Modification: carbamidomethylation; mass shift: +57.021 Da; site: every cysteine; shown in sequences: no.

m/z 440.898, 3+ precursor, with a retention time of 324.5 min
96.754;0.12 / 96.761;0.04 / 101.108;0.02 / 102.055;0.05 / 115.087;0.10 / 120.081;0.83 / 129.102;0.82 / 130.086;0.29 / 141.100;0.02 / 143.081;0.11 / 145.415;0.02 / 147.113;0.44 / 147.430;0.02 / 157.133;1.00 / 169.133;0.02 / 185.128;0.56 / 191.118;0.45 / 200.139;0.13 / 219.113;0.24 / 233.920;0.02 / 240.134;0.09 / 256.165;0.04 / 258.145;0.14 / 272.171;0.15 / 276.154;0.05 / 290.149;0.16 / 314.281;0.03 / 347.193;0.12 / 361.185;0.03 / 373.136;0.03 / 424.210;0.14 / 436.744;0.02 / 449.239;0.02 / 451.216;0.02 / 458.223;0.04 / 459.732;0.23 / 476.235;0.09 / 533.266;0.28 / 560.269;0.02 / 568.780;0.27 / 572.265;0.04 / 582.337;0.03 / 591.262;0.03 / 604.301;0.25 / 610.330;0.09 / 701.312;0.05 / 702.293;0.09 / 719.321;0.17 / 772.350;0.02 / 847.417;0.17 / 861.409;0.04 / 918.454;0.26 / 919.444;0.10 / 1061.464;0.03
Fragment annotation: 101.11: imm. K | 102.06: imm. E | 115.09: int AA-CO | 120.08: imm. F | 129.10: y1-H2O+ | 130.09: y1-NH3+ | 143.08: int AA | 147.11: y1+ | 157.13: a2+ | 185.13: b2+ | 191.12: int AF-CO | 200.14: int AK | 219.11: int AF | 256.17: b3+ | 258.15: y2-H2O+ | 276.15: y2+ | 290.15: int AAF | 347.19: y3+ | 361.19: int AAFA | 373.14: int QDE | 424.21: y7++ | 451.22: y8-NH3++ | 458.22: y4-H2O+ | 459.73: y8++ | 476.24: y4+ | 533.27: y9++ | 560.27: y10-NH3++ | 568.78: y10++ | 591.26: y5+ | 604.30: y11++ | 701.31: y6-H2O+ | 702.29: y6-NH3+ | 719.32: y6+ | 847.42: y7+ | 918.45: y8+
Sequence: LAAFAKQDEAEK
Confidence: 99%
Alternative assignments: none close
PTMs: none
Formula: C58H93N15O20
Matched intensity: 89%
Bonds covered: 11 of 11
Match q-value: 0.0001
Measured neutral mass: 1319.672 Da

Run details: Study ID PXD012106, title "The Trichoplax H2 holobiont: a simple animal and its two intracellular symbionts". This one is from Trichoplax sp. H2. Conditions of this sample: material: whole animals. enzyme=trypsin. The mass spectrometer used was Q Exactive, with HCD as the fragmentation method.